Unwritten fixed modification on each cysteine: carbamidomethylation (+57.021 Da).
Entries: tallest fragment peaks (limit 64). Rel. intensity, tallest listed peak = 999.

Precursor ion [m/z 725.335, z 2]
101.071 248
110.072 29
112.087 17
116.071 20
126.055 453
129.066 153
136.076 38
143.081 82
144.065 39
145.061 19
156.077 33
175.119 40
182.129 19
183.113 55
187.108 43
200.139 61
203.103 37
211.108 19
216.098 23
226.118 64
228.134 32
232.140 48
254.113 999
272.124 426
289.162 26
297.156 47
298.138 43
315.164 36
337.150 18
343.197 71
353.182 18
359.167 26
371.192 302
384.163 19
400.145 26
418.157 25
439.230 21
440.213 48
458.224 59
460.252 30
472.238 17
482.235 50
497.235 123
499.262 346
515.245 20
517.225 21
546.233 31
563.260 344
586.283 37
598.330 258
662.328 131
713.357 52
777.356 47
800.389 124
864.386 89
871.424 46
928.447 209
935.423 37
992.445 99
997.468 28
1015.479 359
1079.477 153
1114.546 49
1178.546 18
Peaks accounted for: 175.12 = y1; 232.14 = y2; 563.26 = y5; 662.33 = y6; 777.36 = y7; 864.39 = y8; 935.42 = y9; 992.45 = y10; 1079.48 = y11; 1178.55 = y12; 144.07 = b1; 272.12 = b2; 371.19 = b3; 458.22 = b4; 515.25 = b5; 586.28 = b6; 499.26 = y5-CH4SO; 546.23 = y5-NH3; 598.33 = y6-CH4SO; 713.36 = y7-CH4SO; 800.39 = y8-CH4SO; 871.42 = y9-CH4SO; 928.45 = y10-CH4SO; 1015.48 = y11-CH4SO; 1114.55 = y12-CH4SO; 254.11 = b2-H2O; 353.18 = b3-H2O; 440.21 = b4-H2O; 497.24 = b5-H2O; 116.07 = a1; 343.20 = a3; 129.07 = int(GA); 145.06 = int(SG); 187.11 = int(VS); 200.14 = int(QV-CO); 216.10 = int(SGA); 228.13 = int(QV); 297.16 = int(QVS-H2O); 315.16 = int(QVS); 101.07 = Imm-Q; 112.09 = Imm-R-NH3
Putative peptide: [Acetyl]-TQVSGASDVPSM[Oxidation]GR
Conf.: confident
Formula: C57H96N18O24S
Theoretical neutral mass: 1448.6566 Da
Explained intensity: 82%
Organism: Synechococcus elongatus
Measured neutral mass: 1448.655 Da
Order taken from the database: P10-M12

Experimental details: Sampled organism(s): Synechococcus elongatus PCC 7942 = FACHB-805. Sample details: strain: PCC 7942; material: isolated thylakoid membranes; genotype: wild type; medium: BG11; treatment: growth light (40 µmol photons m-2 s-1); time: 14 days. Cleavage enzyme: trypsin. For these measurements the instrument was Q Exactive.